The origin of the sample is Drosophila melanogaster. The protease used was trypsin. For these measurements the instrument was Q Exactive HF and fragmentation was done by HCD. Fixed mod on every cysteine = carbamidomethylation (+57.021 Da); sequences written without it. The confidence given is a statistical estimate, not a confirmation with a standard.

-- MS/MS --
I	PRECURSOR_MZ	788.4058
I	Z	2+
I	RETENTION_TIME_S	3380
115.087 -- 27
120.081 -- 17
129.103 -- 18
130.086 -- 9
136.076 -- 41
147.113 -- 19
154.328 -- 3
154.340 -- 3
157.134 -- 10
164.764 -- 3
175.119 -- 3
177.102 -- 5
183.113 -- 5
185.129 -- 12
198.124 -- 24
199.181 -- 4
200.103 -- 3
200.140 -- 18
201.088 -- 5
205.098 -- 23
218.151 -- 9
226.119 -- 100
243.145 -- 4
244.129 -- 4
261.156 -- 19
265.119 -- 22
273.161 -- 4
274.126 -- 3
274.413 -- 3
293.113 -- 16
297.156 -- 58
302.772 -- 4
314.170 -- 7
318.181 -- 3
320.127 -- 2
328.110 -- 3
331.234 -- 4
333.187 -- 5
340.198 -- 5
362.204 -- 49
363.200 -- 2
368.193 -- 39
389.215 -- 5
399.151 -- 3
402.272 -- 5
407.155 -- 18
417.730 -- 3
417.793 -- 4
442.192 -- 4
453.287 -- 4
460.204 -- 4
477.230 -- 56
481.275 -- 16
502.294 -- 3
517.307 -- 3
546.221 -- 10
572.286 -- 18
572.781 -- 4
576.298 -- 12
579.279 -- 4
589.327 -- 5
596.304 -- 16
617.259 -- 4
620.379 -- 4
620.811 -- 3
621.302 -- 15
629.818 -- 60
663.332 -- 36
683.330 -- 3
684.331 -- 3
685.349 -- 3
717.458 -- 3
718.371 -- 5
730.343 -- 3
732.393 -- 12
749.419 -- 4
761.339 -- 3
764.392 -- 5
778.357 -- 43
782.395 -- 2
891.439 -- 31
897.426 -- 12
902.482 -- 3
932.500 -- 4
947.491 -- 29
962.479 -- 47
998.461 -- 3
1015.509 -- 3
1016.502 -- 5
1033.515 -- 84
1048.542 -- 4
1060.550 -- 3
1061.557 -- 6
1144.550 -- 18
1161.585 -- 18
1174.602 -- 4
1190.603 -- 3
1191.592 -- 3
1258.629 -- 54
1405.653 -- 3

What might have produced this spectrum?
FGIPQAAIDSVN[Deamidated]TNK
ID confidence: 99%

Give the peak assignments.
  147.113 y1
  261.156 y2
  362.204 y3
  477.230 y4
  576.298 y5
  663.332 y6
  778.357 y7
  891.439 y8
  962.479 y9
  1033.515 y10
  1161.585 y11
  1258.629 y12
  629.818 y12++
  205.098 b2
  318.181 b3
  129.103 y1-H2O
  130.086 y1-NH3
  243.145 y2-H2O
  244.129 y2-NH3
  460.204 y4-NH3
  761.339 y7-NH3
  1015.509 y10-H2O
  1144.550 y11-NH3
  572.286 y11-H2O++
  572.781 y11-NH3++
  620.811 y12-H2O++
  621.302 y12-NH3++
  177.102 a2
  157.134 int. AI-CO
  185.129 int. AI
  198.124 int. PQ-CO
  200.103 int. QA
  226.119 int. PQ
  297.156 int. PQA
  368.193 int. PQAA
  481.275 int. PQAAI
  596.304 int. PQAAID
  120.081 F immonium

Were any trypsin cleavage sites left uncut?
None present.

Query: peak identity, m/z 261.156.
m/z 261.156, ion y2, the last 2 residues (NK), charge 1+.